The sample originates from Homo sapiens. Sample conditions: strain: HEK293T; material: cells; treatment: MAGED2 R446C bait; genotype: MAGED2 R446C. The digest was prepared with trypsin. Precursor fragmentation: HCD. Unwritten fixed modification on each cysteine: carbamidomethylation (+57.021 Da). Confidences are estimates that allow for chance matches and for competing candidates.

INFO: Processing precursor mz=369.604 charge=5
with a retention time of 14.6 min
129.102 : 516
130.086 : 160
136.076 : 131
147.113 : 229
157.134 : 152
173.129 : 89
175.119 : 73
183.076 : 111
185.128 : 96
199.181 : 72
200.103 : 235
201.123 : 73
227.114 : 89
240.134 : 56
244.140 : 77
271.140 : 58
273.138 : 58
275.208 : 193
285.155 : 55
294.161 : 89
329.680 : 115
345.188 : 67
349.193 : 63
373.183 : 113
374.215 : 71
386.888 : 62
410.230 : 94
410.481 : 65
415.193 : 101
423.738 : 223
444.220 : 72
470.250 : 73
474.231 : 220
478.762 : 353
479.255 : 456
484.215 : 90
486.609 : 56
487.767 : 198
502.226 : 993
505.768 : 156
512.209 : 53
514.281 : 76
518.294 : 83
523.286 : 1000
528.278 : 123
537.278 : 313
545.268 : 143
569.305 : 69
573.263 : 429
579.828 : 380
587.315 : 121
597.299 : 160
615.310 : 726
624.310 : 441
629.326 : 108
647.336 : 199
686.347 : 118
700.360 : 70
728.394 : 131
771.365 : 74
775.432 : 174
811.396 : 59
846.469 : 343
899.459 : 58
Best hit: ASREEILAQAKENEKK
Confidence: near certain, 99%
Not ruled out: none close
Modifications: none
Explained intensity: 64%
Protein match: Myosin-9 (MYH9, P35579)
Taxon: Homo sapiens
Peak labels:
mz,ion
523.286,y9^2+
502.226,internal-SREE
129.102,y1-H2O
479.255,y8-NH3^2+
573.263,b5
579.828,y10^2+
478.762,y8-H2O^2+
846.469,y7
200.103,internal-AQ
147.113,y1
423.738,y7^2+
647.336,y5
487.767,y8^2+
275.208,y2
775.432,y6
130.086,y1-NH3
157.134,internal-LA-CO
545.268,a5
528.278,internal-REEI
686.347,b6
373.183,internal-SRE
629.326,y5-H2O
415.193,internal-REE
185.128,internal-LA
518.294,y4
244.140,internal-SR
514.281,y9-H2O^2+
444.220,b4
349.193,y9^3+
386.888,y10^3+
271.140,internal-AQA